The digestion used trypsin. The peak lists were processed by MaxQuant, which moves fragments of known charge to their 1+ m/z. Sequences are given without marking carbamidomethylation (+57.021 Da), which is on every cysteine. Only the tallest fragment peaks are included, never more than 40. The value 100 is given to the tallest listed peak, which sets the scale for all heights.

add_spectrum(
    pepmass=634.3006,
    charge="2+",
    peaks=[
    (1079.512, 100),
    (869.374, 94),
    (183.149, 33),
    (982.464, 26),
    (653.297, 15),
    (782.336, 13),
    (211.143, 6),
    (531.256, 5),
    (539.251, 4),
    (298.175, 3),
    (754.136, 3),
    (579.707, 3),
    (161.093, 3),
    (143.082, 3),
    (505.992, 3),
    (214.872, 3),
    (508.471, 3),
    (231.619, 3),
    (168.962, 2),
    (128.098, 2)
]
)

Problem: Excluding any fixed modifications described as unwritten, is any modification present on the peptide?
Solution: No modification to report.

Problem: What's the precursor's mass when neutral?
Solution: From (m/z − 1.00728) × 2 we get 1266.587 Da.

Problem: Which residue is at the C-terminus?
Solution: Arginine (R)

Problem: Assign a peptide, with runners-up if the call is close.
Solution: {"STPLSENSYGGR": 0.99}

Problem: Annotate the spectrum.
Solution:
161.093 a2
183.149 internal PL-CO
211.143 internal PL
298.175 internal PLS
531.256 y10-H2O 2+
539.251 y5
653.297 y6
782.336 y7
869.374 y8
982.464 y9
1079.512 y10

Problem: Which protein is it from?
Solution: WW domain-containing adapter protein with coiled-coil homolog isoform X1 (LOC113495976, A0A7E5VR94, Trichoplusia ni), residues 285 to 296.

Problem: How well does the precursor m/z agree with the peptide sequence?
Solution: Referenced to the computed m/z of 634.2993, the error is +2.1 ppm.

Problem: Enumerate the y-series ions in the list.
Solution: y5, y6, y7, y8, y9 and y10.

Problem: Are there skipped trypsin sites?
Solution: None.